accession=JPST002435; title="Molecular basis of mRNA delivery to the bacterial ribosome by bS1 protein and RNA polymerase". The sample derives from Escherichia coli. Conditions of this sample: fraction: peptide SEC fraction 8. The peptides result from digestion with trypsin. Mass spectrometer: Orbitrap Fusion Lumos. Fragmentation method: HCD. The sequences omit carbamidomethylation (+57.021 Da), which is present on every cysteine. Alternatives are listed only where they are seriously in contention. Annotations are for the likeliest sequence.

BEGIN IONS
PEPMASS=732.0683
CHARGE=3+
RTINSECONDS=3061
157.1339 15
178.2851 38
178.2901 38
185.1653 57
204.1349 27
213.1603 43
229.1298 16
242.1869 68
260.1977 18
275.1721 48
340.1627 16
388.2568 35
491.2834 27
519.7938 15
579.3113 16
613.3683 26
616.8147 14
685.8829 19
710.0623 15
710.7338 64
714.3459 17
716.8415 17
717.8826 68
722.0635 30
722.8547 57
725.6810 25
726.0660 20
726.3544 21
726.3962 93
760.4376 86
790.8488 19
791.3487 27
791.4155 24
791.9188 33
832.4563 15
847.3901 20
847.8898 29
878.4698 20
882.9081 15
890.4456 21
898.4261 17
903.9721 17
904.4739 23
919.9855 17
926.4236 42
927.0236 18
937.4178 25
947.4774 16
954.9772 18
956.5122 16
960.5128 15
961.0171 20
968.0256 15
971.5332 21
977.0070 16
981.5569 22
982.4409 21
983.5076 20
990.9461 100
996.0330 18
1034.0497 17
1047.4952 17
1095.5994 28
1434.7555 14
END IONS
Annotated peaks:
204.13: y2
275.17: y3
388.26: y4
981.56: y9
491.28: y9^2+
519.79: y10^2+
1095.60: y11
1434.76: y15
717.88: y15^2+
791.42: y16^2+
919.99: y19^2+
977.01: y20^2+
242.19: b2
613.37: b6
760.44: b7
971.53: b10
903.97: b18^2+
960.51: b19^2+
996.03: b20^2+
685.88: y15-CH4SO^2+
710.73: prec-CH4SO^3+
726.07: prec-H2O^3+
726.40: prec-NH3^3+
340.16: internal PGGQ
791.92: y16^2+ iso1
904.47: b18^2+ iso1
961.02: b19^2+ iso1
Likeliest peptide: KLNSAVFPGGQGGPLM[Oxidation]HVIAGK
Estimated confidence: 99%
Next best: none close
Modified residues: oxidation on M16
Theoretical neutral mass: 2193.1728 Da
Mass error: +4.7 ppm
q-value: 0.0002
Source protein: Serine hydroxymethyltransferase (glyA, Q8XA55)
Taxon: Escherichia coli
Order taken from the database: K1-L2, S4-V6, P8-G10, P14-V18, G21-K22